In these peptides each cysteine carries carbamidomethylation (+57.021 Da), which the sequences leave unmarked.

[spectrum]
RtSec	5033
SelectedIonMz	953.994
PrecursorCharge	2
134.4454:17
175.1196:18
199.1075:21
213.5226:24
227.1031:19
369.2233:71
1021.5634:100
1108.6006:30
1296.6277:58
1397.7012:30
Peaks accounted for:
y1+ +R	175.1196
y3+ +PP	369.2233
y10+	1021.5634
y11+ +S	1108.6006
y13+ +GM	1296.6277
y14+ +T	1397.7012
PE-CO internal	199.1075
PE internal	227.1031
Peptide call: LGLPETGMSPAWAGVAPPR [highly likely, 90%]
Mods: none; Molecular formula: C86H135N23O24S; Intensity explained: 90%; Bonds covered: 6 of 18; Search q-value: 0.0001; Observed mass: 1905.973 Da; Residues whose order the peaks leave open: L1-E5, G7-M8, P10-A16

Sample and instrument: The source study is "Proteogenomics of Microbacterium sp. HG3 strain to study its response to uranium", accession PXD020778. Sample from Microbacterium sp. Sample details: strain: HG3. The proteins had been digested by trypsin. These spectra were measured on Q Exactive HF.